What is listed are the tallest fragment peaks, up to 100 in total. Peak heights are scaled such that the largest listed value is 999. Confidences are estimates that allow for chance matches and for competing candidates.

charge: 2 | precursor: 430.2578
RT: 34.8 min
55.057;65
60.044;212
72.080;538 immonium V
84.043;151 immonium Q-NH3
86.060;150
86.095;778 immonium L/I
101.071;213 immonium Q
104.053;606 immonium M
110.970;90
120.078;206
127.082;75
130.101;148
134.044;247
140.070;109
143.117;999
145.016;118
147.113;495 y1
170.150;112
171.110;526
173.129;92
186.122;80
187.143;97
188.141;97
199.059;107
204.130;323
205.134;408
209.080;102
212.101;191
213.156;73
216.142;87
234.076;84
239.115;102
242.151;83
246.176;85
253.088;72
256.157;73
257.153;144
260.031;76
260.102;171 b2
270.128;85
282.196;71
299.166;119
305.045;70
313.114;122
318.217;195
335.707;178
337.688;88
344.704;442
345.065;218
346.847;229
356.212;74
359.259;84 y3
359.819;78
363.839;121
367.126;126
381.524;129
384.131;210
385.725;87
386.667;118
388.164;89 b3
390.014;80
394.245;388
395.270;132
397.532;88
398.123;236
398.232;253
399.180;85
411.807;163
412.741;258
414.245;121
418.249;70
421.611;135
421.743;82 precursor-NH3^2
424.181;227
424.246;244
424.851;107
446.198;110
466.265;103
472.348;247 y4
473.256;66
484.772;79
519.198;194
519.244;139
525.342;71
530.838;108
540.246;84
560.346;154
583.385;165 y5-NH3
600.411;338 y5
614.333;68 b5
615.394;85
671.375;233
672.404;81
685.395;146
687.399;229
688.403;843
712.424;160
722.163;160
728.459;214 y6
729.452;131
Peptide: MQQILVK [0.98]
Mods: none | Calculated monoisotopic mass: 858.4997 Da | Error: +1.6 ppm | Matched intensity: 23% | Backbone bonds with an ion: 6 of 6 | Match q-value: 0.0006 | Protein match: Clathrin light chain (L484_026403, W9QXZ9) | Residues the ladder does not order: none

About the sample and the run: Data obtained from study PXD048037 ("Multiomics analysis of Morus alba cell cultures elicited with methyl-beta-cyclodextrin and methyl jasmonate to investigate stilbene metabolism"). The sample comes from Morus alba. Recorded for this sample: material: suspension culture cells; extract: total protein, phenol extraction, tryptic digest. Protein digestion was performed with trypsin. Instrument: 6550 iFunnel Q-TOF LC/MS; fragmentation: CID.